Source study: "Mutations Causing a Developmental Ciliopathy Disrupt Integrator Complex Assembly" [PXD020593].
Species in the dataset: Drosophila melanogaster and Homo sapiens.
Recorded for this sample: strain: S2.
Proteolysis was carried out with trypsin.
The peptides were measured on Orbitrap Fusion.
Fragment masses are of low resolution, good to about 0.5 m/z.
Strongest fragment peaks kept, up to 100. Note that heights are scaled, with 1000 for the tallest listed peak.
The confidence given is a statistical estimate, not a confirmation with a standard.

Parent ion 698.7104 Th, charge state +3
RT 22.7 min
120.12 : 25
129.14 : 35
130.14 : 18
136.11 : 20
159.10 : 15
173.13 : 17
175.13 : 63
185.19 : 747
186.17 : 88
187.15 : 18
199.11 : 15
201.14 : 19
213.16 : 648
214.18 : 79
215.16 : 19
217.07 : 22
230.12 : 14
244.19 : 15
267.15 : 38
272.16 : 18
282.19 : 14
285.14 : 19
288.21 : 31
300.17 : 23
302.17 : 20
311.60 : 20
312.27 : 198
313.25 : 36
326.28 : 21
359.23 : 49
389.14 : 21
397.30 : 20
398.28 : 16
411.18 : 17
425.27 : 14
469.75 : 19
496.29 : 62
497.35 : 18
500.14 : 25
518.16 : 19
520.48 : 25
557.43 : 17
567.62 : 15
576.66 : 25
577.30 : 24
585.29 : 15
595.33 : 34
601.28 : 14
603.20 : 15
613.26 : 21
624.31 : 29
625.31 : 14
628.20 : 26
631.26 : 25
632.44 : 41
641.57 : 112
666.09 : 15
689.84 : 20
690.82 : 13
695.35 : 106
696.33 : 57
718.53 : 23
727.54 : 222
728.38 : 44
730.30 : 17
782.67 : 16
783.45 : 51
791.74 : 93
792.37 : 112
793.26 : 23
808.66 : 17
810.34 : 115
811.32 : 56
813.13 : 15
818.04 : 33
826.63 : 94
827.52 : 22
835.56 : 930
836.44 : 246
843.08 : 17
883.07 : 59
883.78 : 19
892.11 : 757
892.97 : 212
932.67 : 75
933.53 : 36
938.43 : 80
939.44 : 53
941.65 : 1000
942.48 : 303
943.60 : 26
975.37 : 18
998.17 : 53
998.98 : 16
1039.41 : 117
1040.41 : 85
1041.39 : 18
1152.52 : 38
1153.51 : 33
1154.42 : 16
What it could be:
- VIVISEGDELTKDAQHALR: 0.99
Calculated monoisotopic mass: 2093.1117 Da
Error: -1.1 ppm
Intensity explained: 67%
Cleavages seen: 15 of 18
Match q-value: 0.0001
Organism: Drosophila melanogaster
Measured neutral mass: 2093.109 Da
Fragment assignments: 175.13 y1 | 185.19 a2 | 213.16 b2 | 288.21 y2 | 312.27 b3 | 359.23 y3 | 496.29 y4 | 497.35 y4 isotope | 520.48 y9++ | 624.31 y5 | 625.31 y5 isotope | 641.57 y11++ | 695.35 y6 | 696.33 y6 isotope | 727.54 y13++ | 791.74 y14++ or b15-NH3++ | 810.34 y7 | 811.32 y7 isotope | 826.63 y15-H2O++ | 835.56 y15++ | 892.11 y16++ | 938.43 y8 | 939.44 y8 isotope | 941.65 y17++ | 998.17 y18++